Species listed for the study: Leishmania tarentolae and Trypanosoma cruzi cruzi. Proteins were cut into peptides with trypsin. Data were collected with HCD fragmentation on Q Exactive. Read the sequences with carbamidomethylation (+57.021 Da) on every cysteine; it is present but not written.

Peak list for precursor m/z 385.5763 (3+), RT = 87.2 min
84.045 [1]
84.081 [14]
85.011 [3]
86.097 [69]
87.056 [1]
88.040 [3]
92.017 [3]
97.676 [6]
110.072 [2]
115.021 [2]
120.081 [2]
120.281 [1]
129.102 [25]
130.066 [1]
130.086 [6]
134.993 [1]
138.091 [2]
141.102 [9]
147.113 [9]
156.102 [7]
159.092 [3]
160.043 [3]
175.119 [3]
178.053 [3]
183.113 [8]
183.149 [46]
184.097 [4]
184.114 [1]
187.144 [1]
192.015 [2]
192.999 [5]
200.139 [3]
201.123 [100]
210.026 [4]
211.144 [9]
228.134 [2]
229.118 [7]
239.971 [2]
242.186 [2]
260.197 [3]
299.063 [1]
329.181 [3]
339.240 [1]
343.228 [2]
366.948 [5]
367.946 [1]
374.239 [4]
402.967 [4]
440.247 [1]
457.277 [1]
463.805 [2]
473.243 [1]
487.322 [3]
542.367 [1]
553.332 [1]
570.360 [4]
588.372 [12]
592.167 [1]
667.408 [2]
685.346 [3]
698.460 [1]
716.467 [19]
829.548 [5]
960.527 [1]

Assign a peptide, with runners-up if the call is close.
DLPIKTINIK
Probability: 99%

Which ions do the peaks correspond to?
mz,ion
84.081,K-NH3 immonium
86.097,L/I immonium
87.056,N immonium
88.040,a1
129.102,y1-H2O
130.086,y1-NH3
147.113,y1
183.149,internal-LP-CO
200.139,internal-IN-CO
201.123,a2
211.144,internal-LP
228.134,internal-IN
229.118,b2
242.186,y2-H2O
260.197,y2
329.181,internal-TIN
339.240,internal-PIK
374.239,y3
457.277,internal-KTIN
463.805,y8++
487.322,y4
570.360,y5-H2O
588.372,y5
698.460,y6-H2O
716.467,y6
829.548,y7

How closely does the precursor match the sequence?
Since the calculated m/z is 385.5763, the error works out to 0.0 ppm.

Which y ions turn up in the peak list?
y1, y2, y3, y4, y5, y6, y7 and y8.

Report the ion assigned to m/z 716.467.
The annotation at m/z 716.467 is y6, which stands for the last 6 residues (KTINIK), charge 1+.